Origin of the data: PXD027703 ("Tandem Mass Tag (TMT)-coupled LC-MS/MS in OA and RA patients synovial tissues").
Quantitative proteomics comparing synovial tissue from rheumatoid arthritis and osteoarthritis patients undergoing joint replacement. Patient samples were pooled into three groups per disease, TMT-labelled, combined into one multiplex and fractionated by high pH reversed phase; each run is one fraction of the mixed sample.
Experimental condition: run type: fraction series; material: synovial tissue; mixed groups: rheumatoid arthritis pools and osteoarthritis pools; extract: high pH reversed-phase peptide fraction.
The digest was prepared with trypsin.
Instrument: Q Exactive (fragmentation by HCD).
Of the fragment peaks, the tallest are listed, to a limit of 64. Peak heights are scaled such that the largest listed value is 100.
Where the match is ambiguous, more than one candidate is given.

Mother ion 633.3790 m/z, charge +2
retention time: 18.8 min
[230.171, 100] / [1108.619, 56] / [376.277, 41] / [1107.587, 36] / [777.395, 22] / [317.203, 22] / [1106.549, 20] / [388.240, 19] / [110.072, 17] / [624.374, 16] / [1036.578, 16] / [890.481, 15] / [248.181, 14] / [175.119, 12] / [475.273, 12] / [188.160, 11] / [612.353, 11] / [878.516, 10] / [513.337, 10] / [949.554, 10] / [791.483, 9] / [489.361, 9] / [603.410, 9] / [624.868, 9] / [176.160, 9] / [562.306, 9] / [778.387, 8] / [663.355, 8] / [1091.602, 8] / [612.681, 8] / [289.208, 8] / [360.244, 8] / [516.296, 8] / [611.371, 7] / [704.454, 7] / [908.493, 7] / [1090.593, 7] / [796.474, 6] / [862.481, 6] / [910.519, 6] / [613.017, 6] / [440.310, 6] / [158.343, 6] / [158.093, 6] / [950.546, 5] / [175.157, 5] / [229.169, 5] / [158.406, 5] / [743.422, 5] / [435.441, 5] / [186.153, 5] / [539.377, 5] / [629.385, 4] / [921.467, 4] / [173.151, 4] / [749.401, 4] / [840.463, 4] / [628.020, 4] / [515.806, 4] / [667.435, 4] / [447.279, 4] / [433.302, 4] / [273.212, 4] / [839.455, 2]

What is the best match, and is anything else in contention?
#1 [+229.1629]-SASSTNLK[+229.1629] [99%]

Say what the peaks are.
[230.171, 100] tag ion / [1108.619, 56] ? / [376.277, 41] y1 / [1107.587, 36] ? / [777.395, 22] b6 / [317.203, 22] b1 / [1106.549, 20] ? / [388.240, 19] b2 / [110.072, 17] ? / [624.374, 16] parent-H2O^2 / [1036.578, 16] ? / [890.481, 15] b7 / [248.181, 14] ? / [175.119, 12] ? / [475.273, 12] b3 / [188.160, 11] ? / [612.353, 11] ? / [878.516, 10] y6 / [513.337, 10] ? / [949.554, 10] y7 / [791.483, 9] y5 / [489.361, 9] y2 / [603.410, 9] y3 / [624.868, 9] parent-NH3^2 / [176.160, 9] ? / [562.306, 9] b4 / [778.387, 8] ? / [663.355, 8] b5 / [1091.602, 8] ? / [612.681, 8] ? / [289.208, 8] a1 / [360.244, 8] a2 / [516.296, 8] ? / [611.371, 7] ? / [704.454, 7] y4 / [908.493, 7] ? / [1090.593, 7] ? / [796.474, 6] ? / [862.481, 6] a7 / [910.519, 6] ? / [613.017, 6] ? / [440.310, 6] ? / [158.343, 6] ? / [158.093, 6] ? / [950.546, 5] ? / [175.157, 5] ? / [229.169, 5] ? / [158.406, 5] ? / [743.422, 5] ? / [435.441, 5] ? / [186.153, 5] ? / [539.377, 5] ? / [629.385, 4] ? / [921.467, 4] ? / [173.151, 4] ? / [749.401, 4] a6 / [840.463, 4] ? / [628.020, 4] ? / [515.806, 4] ? / [667.435, 4] ? / [447.279, 4] a3 / [433.302, 4] ? / [273.212, 4] ? / [839.455, 2] ?